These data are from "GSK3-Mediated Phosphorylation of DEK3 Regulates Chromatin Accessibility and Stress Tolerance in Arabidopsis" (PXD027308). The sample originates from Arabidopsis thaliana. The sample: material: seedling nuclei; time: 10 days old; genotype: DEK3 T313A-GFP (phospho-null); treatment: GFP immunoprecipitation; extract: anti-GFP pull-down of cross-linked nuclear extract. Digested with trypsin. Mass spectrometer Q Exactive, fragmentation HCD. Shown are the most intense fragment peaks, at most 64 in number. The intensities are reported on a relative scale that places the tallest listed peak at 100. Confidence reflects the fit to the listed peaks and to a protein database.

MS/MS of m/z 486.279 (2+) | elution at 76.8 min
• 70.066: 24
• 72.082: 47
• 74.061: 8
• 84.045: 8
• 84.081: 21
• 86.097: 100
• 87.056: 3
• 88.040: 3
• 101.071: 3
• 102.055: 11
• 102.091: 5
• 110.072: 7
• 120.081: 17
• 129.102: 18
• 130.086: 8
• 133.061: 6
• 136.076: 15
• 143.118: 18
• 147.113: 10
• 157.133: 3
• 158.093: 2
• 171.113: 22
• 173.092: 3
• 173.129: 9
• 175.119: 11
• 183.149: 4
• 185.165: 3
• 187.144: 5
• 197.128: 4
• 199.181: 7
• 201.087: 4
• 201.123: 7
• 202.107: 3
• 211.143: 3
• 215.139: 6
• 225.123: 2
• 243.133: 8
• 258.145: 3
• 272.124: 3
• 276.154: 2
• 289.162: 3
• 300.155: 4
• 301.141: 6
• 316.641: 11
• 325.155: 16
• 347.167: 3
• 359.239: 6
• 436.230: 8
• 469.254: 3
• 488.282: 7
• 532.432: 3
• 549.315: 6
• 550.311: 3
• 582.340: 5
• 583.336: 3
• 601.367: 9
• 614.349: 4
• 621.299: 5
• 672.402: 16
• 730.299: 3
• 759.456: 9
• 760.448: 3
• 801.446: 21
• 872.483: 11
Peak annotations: 72.08 (immonium V); 84.05 (immonium E-H2O); 86.10 (immonium L/I); 102.06 (immonium E); 143.12 (a2); 158.09 (y1-NH3); 171.11 (b2); 173.09 (AE-CO internal); 175.12 (y1); 201.09 (AE internal); 215.14 (LE-CO internal); 225.12 (LE-H2O internal); 243.13 (LE internal); 272.12 (AEA internal); 300.16 (b3); 359.24 (y3); 488.28 (y4); 601.37 (y5); 672.40 (y6); 801.45 (y7); 872.48 (y8)
Peptide candidates:
  VAEALELAR (high)
Molecular formula: C42H74N12O14; Calculated mass: 970.5447 Da; Bonds covered: 7 of 8; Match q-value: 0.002; Measured neutral mass: 970.543 Da; Stretches of unproven order: L7-A8